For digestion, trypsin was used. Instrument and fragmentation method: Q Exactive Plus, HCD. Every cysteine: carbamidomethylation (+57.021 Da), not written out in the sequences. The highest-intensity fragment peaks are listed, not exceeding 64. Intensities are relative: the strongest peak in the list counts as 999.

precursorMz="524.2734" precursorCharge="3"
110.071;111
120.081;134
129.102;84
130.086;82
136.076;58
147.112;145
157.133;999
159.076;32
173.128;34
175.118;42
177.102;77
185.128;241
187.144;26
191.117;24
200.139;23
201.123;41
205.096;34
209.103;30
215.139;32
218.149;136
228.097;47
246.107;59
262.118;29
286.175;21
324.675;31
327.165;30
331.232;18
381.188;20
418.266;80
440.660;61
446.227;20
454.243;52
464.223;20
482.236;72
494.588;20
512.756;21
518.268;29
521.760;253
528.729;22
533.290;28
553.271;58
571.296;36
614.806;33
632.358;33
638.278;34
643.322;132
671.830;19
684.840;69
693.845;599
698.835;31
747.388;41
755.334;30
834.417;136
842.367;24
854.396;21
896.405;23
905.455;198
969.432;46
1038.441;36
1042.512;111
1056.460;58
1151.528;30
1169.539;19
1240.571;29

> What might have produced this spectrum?
AITGSVHASDVDSLAK [99%]

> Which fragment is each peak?
- 110.071: H immonium
- 129.102: y1-H2O
- 130.086: y1-NH3
- 147.112: y1
- 157.133: a2
- 159.076: internal TG
- 185.128: b2
- 187.144: internal IT-CO
- 200.139: y2-H2O
- 201.123: y2-NH3
- 209.103: internal HA
- 215.139: internal IT
- 218.149: y2
- 228.097: internal TGS-H2O
- 246.107: internal TGS
- 286.175: b3
- 324.675: b7-H2O^2
- 331.232: y3
- 381.188: internal GSVH
- 418.266: y4
- 512.756: y10-H2O^2
- 518.268: prec-H2O^3
- 521.760: y10^2
- 533.290: y5
- 571.296: y11^2
- 614.806: y12^2
- 632.358: y6
- 643.322: y13^2
- 684.840: y14-H2O^2
- 693.845: y14^2
- 747.388: y7
- 834.417: y8
- 905.455: y9
- 1042.512: y10
- 1240.571: b13